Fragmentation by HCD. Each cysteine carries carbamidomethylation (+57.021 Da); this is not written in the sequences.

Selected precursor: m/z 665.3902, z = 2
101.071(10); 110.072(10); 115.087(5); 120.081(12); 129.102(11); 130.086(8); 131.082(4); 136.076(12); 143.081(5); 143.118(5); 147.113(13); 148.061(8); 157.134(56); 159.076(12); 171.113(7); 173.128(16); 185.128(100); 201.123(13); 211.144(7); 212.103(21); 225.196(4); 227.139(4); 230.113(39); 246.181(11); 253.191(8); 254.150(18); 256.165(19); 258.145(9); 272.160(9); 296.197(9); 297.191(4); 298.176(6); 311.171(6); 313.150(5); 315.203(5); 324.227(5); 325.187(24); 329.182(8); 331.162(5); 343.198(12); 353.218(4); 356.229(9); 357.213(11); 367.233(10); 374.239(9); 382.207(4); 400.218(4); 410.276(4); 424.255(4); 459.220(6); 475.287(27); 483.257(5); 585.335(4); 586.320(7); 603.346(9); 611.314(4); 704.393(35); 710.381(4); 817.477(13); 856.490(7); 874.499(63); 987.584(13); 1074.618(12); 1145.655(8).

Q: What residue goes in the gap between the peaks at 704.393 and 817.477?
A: The residue mass of leucine or isoleucine (L/I) is 113.084, which matches the gap of 113.084.

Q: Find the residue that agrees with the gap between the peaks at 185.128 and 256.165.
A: A residue mass of 71.037, that of alanine (A), matches the observed gap of 71.037.

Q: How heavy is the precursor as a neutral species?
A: It comes to 1328.766 Da, via (m/z − 1.00728) × 2.

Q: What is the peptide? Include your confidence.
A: LAASLGLTQTQVK
How sure: 0.99

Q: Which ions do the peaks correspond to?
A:
147.113,y1
246.181,y2
374.239,y3
475.287,y4
603.346,y5
704.393,y6
817.477,y7
874.499,y8
987.584,y9
1074.618,y10
1145.655,y11
185.128,b2
256.165,b3
343.198,b4
129.102,y1-H2O
130.086,y1-NH3
356.229,y3-H2O
357.213,y3-NH3
585.335,y5-H2O
586.320,y5-NH3
856.490,y8-H2O
325.187,b4-H2O
157.134,a2
315.203,a4
115.087,int AA-CO
131.082,int AS-CO
143.081,int AA
143.118,int LG-CO
159.076,int AS
171.113,int LG
173.128,int SL-CO
201.123,int SL
212.103,int TQ-H2O
230.113,int TQ
254.150,int ASL-H2O
258.145,int SLG
272.160,int ASL
311.171,int TQV-H2O
313.150,int TQT-H2O
329.182,int TQV
331.162,int TQT
400.218,int GLTQ
459.220,int TQTQ
101.071,Q immonium

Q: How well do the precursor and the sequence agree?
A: With a calculated m/z of 665.3905, the error comes to -0.4 ppm.

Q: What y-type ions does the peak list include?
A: y1, y2, y3, y4, y5, y6, y7, y8, y9, y10 and y11.

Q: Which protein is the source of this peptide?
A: Homeobox protein DLX-1 (DLX1, P56177), residues 161 to 173; the same sequence is also encoded elsewhere (other genes: 3).